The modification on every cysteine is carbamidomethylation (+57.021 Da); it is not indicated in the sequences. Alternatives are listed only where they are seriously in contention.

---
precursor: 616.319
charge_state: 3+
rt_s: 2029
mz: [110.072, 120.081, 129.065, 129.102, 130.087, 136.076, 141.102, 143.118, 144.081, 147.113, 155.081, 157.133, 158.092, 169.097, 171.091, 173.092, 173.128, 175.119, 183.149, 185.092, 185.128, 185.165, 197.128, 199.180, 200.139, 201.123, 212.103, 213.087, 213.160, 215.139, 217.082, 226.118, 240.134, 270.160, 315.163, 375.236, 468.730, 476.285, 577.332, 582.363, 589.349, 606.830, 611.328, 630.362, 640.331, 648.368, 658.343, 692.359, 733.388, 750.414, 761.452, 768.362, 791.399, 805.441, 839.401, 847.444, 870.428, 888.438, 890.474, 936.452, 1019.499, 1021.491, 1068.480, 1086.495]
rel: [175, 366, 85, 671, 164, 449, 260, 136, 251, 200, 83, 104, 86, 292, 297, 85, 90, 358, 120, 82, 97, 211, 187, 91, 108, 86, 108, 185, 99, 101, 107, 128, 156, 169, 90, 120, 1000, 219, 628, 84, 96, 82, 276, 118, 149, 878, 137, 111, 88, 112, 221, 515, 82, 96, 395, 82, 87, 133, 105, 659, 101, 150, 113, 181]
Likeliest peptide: EKLTADPDSEIATTSLR
Probability: 0.99
Modified residues: none; Molecular formula: C77H131N21O31; Monoisotopic mass: 1845.9320 Da; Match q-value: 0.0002; Observed mass: 1845.935 Da; Order not shown by the fragments: E1-D6, P7-D8, S9-E10, S15-L16
Peak labels: 648.368 -> y6, 577.332 -> y5, 175.119 -> y1, 761.452 -> y7, 476.285 -> y4, 1086.495 -> b10, 240.134 -> b2-H2O, 640.331 -> b6-H2O, 658.343 -> b6, 375.236 -> y3, 630.362 -> y6-H2O, 1068.480 -> b10-H2O, 870.428 -> b8, 158.092 -> y1-NH3

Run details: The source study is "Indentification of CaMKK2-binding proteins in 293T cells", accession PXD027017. The material is from Homo sapiens. Conditions of this sample: strain: HEK293T; material: cells; genotype: Flag empty vector; treatment: pull-down control (Flag empty vector); extract: anti-Flag immunoprecipitate. The protease used was trypsin. Measured on Q Exactive (HCD).